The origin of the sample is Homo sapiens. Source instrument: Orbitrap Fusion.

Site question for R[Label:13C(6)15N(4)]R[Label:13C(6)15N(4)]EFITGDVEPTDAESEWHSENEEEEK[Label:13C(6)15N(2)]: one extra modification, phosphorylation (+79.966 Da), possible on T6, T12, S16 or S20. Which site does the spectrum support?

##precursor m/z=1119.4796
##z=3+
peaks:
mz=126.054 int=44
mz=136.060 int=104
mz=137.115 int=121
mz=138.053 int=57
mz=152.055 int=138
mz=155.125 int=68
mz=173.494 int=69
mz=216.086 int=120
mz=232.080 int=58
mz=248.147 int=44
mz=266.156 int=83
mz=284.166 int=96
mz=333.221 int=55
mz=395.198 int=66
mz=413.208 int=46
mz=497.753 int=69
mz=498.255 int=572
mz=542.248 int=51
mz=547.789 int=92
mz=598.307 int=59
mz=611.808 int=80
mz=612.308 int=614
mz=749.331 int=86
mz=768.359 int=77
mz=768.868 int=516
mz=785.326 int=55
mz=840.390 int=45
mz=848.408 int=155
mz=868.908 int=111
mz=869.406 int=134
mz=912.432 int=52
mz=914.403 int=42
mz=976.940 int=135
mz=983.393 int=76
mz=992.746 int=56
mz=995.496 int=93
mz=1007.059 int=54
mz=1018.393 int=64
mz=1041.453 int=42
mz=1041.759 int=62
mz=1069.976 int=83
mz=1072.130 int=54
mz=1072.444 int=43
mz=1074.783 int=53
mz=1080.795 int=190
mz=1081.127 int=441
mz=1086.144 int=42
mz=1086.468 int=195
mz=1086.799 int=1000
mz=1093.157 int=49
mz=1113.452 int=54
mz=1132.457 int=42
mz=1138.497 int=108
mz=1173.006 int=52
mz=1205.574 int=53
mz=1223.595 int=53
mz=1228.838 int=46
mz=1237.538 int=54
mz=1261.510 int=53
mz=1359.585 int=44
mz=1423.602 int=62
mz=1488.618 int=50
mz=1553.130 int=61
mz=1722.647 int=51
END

When tested against b16++ at 912.432, b17++ at 976.940 and b18++ at 1069.976, the placement at S20 holds and the placement at S16 does not. The site that agrees with b13++ at 768.868, b15++ at 868.908 and b17++ at 976.940 is S20 and not T12. The signal assigned to b8++ at 498.255, b10++ at 612.308 and b13++ at 768.868 is compatible with S20 and not with T6. The modification resides on S20; written in full, R[Label:13C(6)15N(4)]R[Label:13C(6)15N(4)]EFITGDVEPTDAESEWHS[Phospho]ENEEEEK[Label:13C(6)15N(2)].

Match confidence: 0.99
What each peak is:
1086.799 parent-H3PO4+++
612.308 b10++
498.255 b8++
768.868 b13++
976.940 b17++
869.406 b15++ isotope
137.115 y1-H2O
868.908 b15++
1138.497 b19++
284.166 y2
995.496 b8
547.789 b9++
266.156 y2-H2O
1069.976 b18++
983.393 y8-H3PO4
155.125 y1
395.198 y3-H2O
1018.393 y17-H3PO4++
1423.602 b24-H3PO4++
785.326 y6
333.221 b2
1113.452 parent-H2O+++
1237.538 b21-H3PO4++
1223.595 b10
1173.006 b20-H3PO4++
912.432 b16++
542.248 y4
1722.647 y14-H3PO4
413.208 y3
1132.457 y19-H3PO4++